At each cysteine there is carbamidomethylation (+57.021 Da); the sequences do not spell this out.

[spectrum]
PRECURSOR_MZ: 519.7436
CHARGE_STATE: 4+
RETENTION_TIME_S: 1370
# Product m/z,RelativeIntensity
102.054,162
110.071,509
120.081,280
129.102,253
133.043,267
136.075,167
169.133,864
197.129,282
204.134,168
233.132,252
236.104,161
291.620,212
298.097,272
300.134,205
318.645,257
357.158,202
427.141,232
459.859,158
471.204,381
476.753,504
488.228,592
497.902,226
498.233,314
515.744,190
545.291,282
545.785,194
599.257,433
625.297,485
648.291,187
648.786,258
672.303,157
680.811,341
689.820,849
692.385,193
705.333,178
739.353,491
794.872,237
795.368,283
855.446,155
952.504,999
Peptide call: PVCNQVECHPYFNQRK
Confidence: very strong
Molecular formula: C89H134N28O26S2
Monoisotopic mass: 2074.9465 Da
Precursor error: -0.6 ppm
Intensity explained: 69%
Precursor neutral mass: 2074.945 Da
Identified fragments: 692.385 [y5], 855.446 [y6], 952.504 [y7], 476.753 [y7++], 625.297 [y9++], 689.820 [y10++], 739.353 [y11++], 197.129 [b2], 357.158 [b3], 471.204 [b4], 599.257 [b5], 129.102 [y1-H2O], 680.811 [y10-H2O++], 794.872 [y12-NH3++], 169.133 [a2], 298.097 [CH internal], 427.141 [ECH internal], 102.054 [E immonium], 110.071 [H immonium], 120.081 [F immonium], 133.043 [C(cam) immonium], 136.075 [Y immonium], 795.368 [y12-NH3++ isotope]

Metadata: Sample origin: Homo sapiens. The digesting enzyme was trypsin. The spectra were recorded with HCD fragmentation.